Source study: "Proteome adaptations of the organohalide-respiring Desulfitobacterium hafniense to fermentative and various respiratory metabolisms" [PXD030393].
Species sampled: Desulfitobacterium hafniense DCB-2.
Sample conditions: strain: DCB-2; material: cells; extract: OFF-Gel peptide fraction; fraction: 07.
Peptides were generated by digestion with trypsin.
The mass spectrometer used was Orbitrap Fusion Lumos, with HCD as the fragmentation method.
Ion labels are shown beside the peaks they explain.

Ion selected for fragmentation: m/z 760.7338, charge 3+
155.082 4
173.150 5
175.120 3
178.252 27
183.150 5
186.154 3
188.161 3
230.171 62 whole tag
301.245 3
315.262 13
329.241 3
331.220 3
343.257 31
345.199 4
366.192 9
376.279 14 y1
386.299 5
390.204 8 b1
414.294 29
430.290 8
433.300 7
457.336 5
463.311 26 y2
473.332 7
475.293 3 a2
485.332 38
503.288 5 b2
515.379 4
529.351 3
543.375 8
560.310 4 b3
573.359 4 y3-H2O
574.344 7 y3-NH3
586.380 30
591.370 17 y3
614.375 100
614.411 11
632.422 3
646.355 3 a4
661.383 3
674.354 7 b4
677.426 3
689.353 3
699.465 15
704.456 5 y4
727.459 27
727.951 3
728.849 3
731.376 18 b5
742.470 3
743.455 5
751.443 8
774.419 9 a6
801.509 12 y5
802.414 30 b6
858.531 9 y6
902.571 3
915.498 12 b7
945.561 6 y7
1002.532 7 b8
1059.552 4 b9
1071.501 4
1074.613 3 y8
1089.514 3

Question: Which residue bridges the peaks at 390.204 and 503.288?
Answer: It works out to 113.084, which fits leucine or isoleucine (L/I) (residue mass 113.084).

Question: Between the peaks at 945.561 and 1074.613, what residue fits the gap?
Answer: Delta = 129.052; match: glutamate (E) (residue mass 129.043).

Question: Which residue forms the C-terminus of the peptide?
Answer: That is lysine (K).

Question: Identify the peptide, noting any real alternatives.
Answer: [+229.1629]-C[+57.0215]IGNGALSGM[+15.9949]ESGPLQSK[+229.1629] [99%]

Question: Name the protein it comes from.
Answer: DNA primase (dnaG, B8FTY2), residues 528 to 545.